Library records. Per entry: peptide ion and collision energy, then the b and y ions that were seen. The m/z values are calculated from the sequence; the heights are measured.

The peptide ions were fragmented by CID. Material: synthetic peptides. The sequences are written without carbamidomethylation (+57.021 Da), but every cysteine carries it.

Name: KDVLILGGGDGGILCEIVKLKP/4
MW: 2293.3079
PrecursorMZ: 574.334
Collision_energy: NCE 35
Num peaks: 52
228.6445 1 b4^2
243.1759 11 y4^2
244.1292 6 b2
276.1848 1 y7^3
285.1865 2 b5^2
341.7285 10 b6^2
343.1976 5 b3
357.2496 8 y3
370.2393 10 b7^2
398.7500 4 b8^2
404.9177 2 y10^3
413.7735 3 y7^2
423.9248 2 y11^3
427.2607 7 b9^2
442.9320 5 y12^3
456.2816 8 b4
481.2743 8 y13^3
484.7742 4 b10^2
485.3446 4 y4
493.7888 5 y8^2
500.2814 22 y14^3
513.2849 6 b11^2
519.2886 24 y15^3
538.2958 64 y16^3
541.7957 11 b12^2
550.3308 40 y9^2
569.3657 5 b5
584.4130 4 y5
598.3377 7 b13^2
606.8729 4 y10^2
613.6851 4 y18^3
635.3836 9 y11^2
646.6958 1 b19^3
654.8797 3 b14^2
663.8943 9 y12^2
682.4498 24 b6
684.3905 5 b20^3
697.4971 1 y6
721.4078 11 y13^2
722.7449 7 y21^3
727.0888 8 b21^3
739.4713 10 b7
749.9185 26 y14^2
778.4293 36 y15^2
796.4927 7 b8
799.4163 2 b16^2
806.9400 100 y16^2
853.5142 2 b9
863.4820 6 y17^2
905.4926 2 b18^2
969.5400 1 b19^2
1025.5626 1 b11

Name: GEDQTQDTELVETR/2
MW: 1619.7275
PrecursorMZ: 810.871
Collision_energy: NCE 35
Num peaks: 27
276.1666 27 y2
302.0983 4 b3
405.2092 100 y3
430.1569 7 b4
504.2776 50 y4
531.2045 12 b5
545.7724 2 y9^2
596.2962 4 y10^2
617.3617 46 y5
659.2631 9 b6
660.3255 14 y11^2
717.8390 26 y12^2
746.4043 28 y6
774.2900 18 b7
782.3603 5 y13^2
847.4520 26 y7
875.3377 10 b8
962.4789 60 y8
1004.3803 20 b9
1090.5375 46 y9
1117.4644 25 b10
1191.5852 46 y10
1216.5328 81 b11
1319.6438 2 y11
1345.5754 18 b12
1434.6707 3 y12
1446.6230 5 b13

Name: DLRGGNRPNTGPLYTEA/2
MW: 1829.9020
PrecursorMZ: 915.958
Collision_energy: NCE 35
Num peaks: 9
613.3052 1 b6
769.4064 2 b7
801.9028 3 y15^2
806.9131 2 b15^2
858.4448 100 y16^2
871.4344 6 b16^2
1062.5103 3 y10
1332.6543 1 y12
1446.6971 3 y14

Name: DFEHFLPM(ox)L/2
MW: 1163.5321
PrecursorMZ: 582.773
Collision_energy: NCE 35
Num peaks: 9
279.1373 2 y2
376.1901 96 y3
443.7083 1 b7^2
489.2741 1 y4
517.2260 47 b8^2
676.2725 2 b5
789.3566 100 b6
886.4094 4 b7
1033.4448 4 b8

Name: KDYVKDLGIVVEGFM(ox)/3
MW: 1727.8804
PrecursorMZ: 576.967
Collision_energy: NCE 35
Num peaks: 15
166.0532 4 y1
313.1216 3 y2
370.1431 6 y3
431.7371 1 b7^2
499.1857 6 y4
506.2609 4 b4
516.7899 12 b9^2
566.3240 13 b10^2
598.2542 5 y5
615.8583 17 b11^2
680.3796 21 b12^2
697.3225 7 y6
708.8903 13 b13^2
782.4245 100 b14^2
800.9000 1 y14^2

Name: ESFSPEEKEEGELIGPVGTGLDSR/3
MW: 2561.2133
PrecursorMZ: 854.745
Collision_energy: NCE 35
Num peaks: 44
262.1510 3 y2
377.1779 2 y3
451.1823 12 b4
479.7513 15 y10^2
490.2620 1 y4
536.2933 7 y11^2
547.2834 8 y5
548.2351 2 b5
592.8353 2 y12^2
625.2646 1 b11^2
648.3311 7 y6
677.2777 2 b6
685.8674 3 y14^2
689.7859 7 b12^2
705.3526 25 y7
746.3279 58 b13^2
802.8699 74 b14^2
804.4210 21 y8
806.3203 7 b7
831.3807 79 b15^2
878.9574 1 y17^2
879.9070 1 b16^2
901.4738 75 y9
929.4413 21 b17^2
934.4153 2 b8
943.4787 1 y18^2
957.9520 2 b18^2
958.4952 100 y10
1008.4758 10 b19^2
1036.9866 2 b20^2
1056.5264 7 y20^2
1063.4579 2 b9
1071.5793 16 y11
1093.5286 5 b21^2
1100.0424 4 y21^2
1151.0421 2 b22^2
1184.6633 2 y12
1192.5005 1 b10
1194.5581 2 b23^2
1249.5219 1 b11
1378.5645 2 b12
1491.6486 4 b13
1604.7327 8 b14
1661.7540 5 b15

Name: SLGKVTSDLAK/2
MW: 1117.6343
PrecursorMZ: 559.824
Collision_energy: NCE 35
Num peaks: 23
201.1234 7 b2
218.1499 7 y2
258.1448 2 b3
267.1501 2 y5^2
331.2340 30 y3
386.2398 13 b4
431.2556 14 y8^2
446.2609 4 y4
451.2531 7 b9^2
459.7664 98 y9^2
485.3082 31 b5
486.7717 7 b10^2
516.3084 15 y10^2
533.2930 30 y5
586.3559 6 b6
634.3406 71 y6
673.3879 2 b7
733.4091 100 y7
788.4149 29 b8
861.5040 6 y8
901.4989 8 b9
918.5255 40 y9
972.5360 18 b10

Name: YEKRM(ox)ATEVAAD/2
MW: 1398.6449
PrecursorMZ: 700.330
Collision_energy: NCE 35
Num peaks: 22
276.1190 2 y3
293.1132 4 b2
375.1874 3 y4
448.7184 2 b7^2
490.2293 1 y9^2
504.2300 4 y5
513.2397 8 b8^2
554.2768 39 y10^2
562.7739 45 b9^2
577.3093 3 b4
598.2924 80 b10^2
605.2777 1 y6
618.7981 2 y11^2
633.8110 100 b11^2
724.3447 2 b5
795.3818 5 b6
896.4294 4 b7
979.4513 3 y9
1025.4720 12 b8
1107.5463 2 y10
1124.5405 9 b9
1195.5776 2 b10

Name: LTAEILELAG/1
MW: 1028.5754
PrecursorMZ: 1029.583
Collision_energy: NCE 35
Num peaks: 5
528.3028 2 b5
641.3868 4 b6
770.4294 20 b7
883.5135 38 b8
954.5506 100 b9

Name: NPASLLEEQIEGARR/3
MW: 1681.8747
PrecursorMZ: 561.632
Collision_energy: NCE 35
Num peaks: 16
212.1030 7 b2
230.1430 1 y4^2
283.1401 5 b3
294.6642 1 y5^2
351.2063 1 y6^2
370.1721 3 b4
415.2356 3 y7^2
479.7569 8 y8^2
483.2562 2 b5
544.2782 69 y9^2
596.3402 3 b6
600.8202 63 y10^2
657.3622 17 y11^2
701.4053 100 y6
736.3968 45 y13^2
784.9232 5 y14^2